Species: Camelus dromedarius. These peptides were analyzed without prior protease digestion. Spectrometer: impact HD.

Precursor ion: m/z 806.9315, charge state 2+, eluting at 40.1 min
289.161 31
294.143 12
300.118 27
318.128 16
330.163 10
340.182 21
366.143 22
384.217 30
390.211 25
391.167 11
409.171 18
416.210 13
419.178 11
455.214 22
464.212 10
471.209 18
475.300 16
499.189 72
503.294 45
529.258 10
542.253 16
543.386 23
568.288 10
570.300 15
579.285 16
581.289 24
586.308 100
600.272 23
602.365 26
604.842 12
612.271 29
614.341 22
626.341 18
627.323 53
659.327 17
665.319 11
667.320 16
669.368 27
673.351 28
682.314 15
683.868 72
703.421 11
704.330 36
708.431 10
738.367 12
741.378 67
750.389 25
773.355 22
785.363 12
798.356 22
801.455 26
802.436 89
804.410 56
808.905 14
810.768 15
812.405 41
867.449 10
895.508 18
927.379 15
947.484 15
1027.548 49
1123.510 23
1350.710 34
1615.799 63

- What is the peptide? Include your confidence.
  SASLGTRKPEPELDL
Match confidence: 98%

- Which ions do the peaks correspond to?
  586.31 -> y5 | 683.87 -> b13++ | 741.38 -> b14++ | 627.32 -> b12++ | 1027.55 -> b10 | 812.41 -> y7 | 1350.71 -> y12-NH3 | 673.35 -> b7 | 801.46 -> b8 | 455.21 -> int(PELD) | 340.18 -> int(PEL) | 416.21 -> b5 | 568.29 -> y5-H2O

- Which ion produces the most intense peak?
  The peak at m/z 586.308 is assigned to y5, which represents the last 5 residues (PELDL), charge 1+.

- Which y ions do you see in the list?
  y5 and y7.

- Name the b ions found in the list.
  b5, b7, b8, b10, b12, b13 and b14.